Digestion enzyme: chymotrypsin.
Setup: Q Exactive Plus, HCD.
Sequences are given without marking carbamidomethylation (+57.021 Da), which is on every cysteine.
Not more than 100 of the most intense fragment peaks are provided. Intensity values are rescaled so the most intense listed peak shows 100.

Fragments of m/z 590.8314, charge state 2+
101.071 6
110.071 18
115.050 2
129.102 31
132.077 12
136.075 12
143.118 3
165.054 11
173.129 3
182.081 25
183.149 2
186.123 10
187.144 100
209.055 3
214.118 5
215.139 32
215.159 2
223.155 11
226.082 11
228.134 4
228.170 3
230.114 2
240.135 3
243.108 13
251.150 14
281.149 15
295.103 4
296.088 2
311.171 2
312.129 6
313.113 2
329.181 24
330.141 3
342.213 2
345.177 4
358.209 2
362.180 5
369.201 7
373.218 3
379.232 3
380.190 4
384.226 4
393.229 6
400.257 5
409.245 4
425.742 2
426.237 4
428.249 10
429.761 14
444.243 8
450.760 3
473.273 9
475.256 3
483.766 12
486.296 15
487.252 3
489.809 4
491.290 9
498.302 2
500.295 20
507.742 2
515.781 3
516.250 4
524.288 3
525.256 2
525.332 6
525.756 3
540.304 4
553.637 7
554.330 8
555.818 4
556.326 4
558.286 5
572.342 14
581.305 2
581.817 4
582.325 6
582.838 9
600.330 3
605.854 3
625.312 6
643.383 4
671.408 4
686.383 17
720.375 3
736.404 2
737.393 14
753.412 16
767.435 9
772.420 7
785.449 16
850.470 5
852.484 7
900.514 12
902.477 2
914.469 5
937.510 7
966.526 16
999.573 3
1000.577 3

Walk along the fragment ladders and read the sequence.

The precursor at m/z 590.8314, charge 2+, has a neutral mass of 1179.648 Da.

y ladder, read from the C-terminal end, beginning with water plus a proton (19.018):
y1 182.081: +163.063 = Y
y2 281.149: +99.068 = V
y3 409.245: +128.096 = K
y5 625.312: +216.067 = a gap that may be D + T, or E + S (this step gives no order)
y6 753.412: +128.100 = K
y7 852.484: +99.072 = V
y8 966.526: +114.042 = N
Last y -> MH+ (whole peptide): 214.13 = a gap that may be L/I + T (this step gives no order)

b series | from N-terminus | start H+ (1.007):
b2 215.139: +214.132 = a gap that may be L/I + T (this step gives no order)
b3 329.181: +114.042 = N
b4 428.249: +99.068 = V
b6 643.383: +215.134 = a gap that may be K + S (this step gives no order)
b7 772.420: +129.037 = E
b8 900.514: +128.094 = K
b9 999.573: +99.059 = V
Delta mass, final b ion to full peptide (MH+ minus water): 163.07 = Y

Between the cleavages of b 643.383 and y 625.312, by the precursor mass: 87.03 = S

Putting the steps together: [214.132 Da]NVKSEKVY. This is not a full sequence.

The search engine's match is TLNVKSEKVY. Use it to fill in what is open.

214.132: TL, 214.132 by calculation
The peptide's calculated mass is 1179.650 Da.

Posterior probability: 0.99
Annotation:
182.08,y1
281.15,y2
409.25,y3
625.31,y5
753.41,y6
852.48,y7
966.53,y8
483.77,y8^2
540.30,y9^2
215.14,b2
329.18,b3
428.25,b4
643.38,b6
772.42,b7
900.51,b8
450.76,b8^2
999.57,b9
500.30,b9^2
475.26,y8-NH3^2
311.17,b3-H2O
491.29,b9-H2O^2
187.14,a2
400.26,a4
186.12,internal-NV-CO
214.12,internal-NV
228.13,internal-LN
228.17,internal-VK
342.21,internal-NVK
345.18,internal-KSE
444.24,internal-VKSE
473.27,internal-KSEK
136.08,immonium Y
1000.58,b9+i